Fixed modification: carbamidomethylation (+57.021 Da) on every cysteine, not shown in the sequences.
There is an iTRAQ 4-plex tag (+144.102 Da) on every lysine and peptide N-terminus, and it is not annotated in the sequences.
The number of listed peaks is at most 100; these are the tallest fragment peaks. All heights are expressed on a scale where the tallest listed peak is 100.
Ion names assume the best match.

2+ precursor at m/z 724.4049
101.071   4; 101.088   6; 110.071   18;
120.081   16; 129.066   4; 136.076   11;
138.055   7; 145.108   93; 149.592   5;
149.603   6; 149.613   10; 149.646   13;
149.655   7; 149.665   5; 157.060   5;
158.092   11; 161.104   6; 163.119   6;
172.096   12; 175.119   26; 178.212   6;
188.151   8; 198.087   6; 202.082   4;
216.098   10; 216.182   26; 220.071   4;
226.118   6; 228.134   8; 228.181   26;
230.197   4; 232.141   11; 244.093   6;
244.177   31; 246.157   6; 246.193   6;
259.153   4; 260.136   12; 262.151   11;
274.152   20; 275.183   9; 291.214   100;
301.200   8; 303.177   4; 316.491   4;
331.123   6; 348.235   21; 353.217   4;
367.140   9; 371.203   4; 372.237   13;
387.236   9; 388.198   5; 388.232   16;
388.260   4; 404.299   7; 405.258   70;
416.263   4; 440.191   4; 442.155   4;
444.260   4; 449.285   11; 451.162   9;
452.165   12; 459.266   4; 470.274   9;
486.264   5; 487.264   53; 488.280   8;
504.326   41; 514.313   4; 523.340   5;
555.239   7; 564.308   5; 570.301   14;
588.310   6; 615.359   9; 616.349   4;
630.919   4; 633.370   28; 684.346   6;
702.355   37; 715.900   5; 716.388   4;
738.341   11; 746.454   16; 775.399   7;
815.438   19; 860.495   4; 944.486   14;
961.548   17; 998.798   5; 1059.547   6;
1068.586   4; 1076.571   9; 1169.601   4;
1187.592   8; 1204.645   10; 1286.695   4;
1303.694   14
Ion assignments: {"y1": 291.214, "tag ion": 145.108, "y2": 405.258, "b3": 487.264, "y3": 504.326, "b5": 702.355, "b1": 244.177, "y4": 633.370, "a1": 216.182, "b6": 815.438, "y7": 961.548, "y2-17": 388.232, "y5": 746.454, "b7": 944.486, "b4-18": 570.301, "b2": 372.237, "int TN": 216.098, "y4-18": 615.359, "y8": 1076.571, "int NL": 228.134, "b5-18": 684.346, "int QD": 244.093, "b4": 588.310, "int TN-18": 198.087, "int DTN": 331.123, "y8-17": 1059.547, "immonium Q": 101.071, "a3": 459.266, "y4-17": 616.349, "y6": 860.495}
Interpretation: VQDTNLEVNK
Probability correct: 0.99
Monoisotopic mass: 1446.7922 Da
Precursor error: +2.1 ppm
Share of listed intensity explained: 55%
Bonds covered: 9 of 9
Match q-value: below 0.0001
Protein match: Testis-specific gene 10 protein (Tsga10, Q6NY15)
Protein's organism: Mus musculus
Order not shown by the fragments: none

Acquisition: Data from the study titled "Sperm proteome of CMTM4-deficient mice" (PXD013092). Taxon: Mus musculus. Experimental condition: material: sperm; itraq mix: Cmtm4 knockout and wild type. Proteolytic enzyme: trypsin. Instrument: Q Exactive.